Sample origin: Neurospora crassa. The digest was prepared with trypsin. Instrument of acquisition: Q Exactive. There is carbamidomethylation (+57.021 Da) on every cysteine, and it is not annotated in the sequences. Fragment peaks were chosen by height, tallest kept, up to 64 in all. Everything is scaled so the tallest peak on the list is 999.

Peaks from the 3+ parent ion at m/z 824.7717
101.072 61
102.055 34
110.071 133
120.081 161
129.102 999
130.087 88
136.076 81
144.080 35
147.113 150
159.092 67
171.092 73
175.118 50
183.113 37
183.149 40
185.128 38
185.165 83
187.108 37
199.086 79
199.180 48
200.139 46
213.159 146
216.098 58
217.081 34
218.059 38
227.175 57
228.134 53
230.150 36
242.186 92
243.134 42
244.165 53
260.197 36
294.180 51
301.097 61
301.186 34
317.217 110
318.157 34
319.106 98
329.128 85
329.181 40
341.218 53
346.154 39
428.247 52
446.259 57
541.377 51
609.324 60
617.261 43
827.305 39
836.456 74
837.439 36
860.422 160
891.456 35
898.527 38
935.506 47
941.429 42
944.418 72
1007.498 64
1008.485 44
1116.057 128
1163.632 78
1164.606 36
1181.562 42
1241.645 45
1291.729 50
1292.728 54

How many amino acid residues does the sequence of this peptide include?
Length: 21 residues.

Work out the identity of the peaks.
m/z 129.102: y1-18
m/z 147.113: y1
m/z 110.071: immonium H
m/z 1116.057: y19^2
m/z 317.217: y3
m/z 242.186: b2
m/z 130.087: y1-17
m/z 136.076: immonium Y
m/z 1163.632: y10
m/z 836.456: y7
m/z 101.072: immonium Q
m/z 609.324: y5
m/z 446.259: y4
m/z 1292.728: y11 iso1
m/z 428.247: y4-18
m/z 1291.729: y11
m/z 935.506: y8
m/z 1181.562: b10
m/z 260.197: y2
m/z 102.055: immonium E

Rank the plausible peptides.
LKSEEQSEHLKDLVNLYEGLK
Confidence: 99%

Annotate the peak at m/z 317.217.
The peak at m/z 317.217 comes from y3, that is, the last 3 residues (GLK), charge 1+.

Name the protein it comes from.
GrpE protein homolog, mitochondrial (grpe, Q9P5U4), residues 146 to 166.